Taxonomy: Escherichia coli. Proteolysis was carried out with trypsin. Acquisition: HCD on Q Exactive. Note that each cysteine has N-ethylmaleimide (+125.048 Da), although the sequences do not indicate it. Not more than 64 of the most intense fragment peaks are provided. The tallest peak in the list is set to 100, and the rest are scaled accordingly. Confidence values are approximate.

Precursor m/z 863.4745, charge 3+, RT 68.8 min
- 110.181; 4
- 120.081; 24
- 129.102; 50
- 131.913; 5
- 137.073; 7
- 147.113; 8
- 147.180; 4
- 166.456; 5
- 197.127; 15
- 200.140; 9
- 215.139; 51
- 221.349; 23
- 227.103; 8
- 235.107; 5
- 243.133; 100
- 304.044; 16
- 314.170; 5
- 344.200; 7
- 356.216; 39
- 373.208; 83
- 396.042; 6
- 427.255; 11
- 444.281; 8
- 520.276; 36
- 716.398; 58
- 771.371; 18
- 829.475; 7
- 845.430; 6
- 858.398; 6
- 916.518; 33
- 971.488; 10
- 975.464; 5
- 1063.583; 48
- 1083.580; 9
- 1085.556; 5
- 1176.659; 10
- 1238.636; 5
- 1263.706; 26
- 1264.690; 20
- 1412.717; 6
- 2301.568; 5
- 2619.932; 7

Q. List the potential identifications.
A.
  IELAKPGKEDMLSLFSLPVFPEK | confident

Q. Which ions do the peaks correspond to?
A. y1 = 147.113, y3 = 373.208, y4 = 520.276, y6 = 716.398, y7 = 829.475, y8 = 916.518, y9 = 1063.583, y10 = 1176.659, y11 = 1263.706, b2 = 243.133, b3 = 356.216, b4 = 427.255, y1-H2O = 129.102, a2 = 215.139, internal PV = 197.127, internal AK = 200.140, internal PE = 227.103, internal FS = 235.107, internal ELA = 314.170, immonium F = 120.081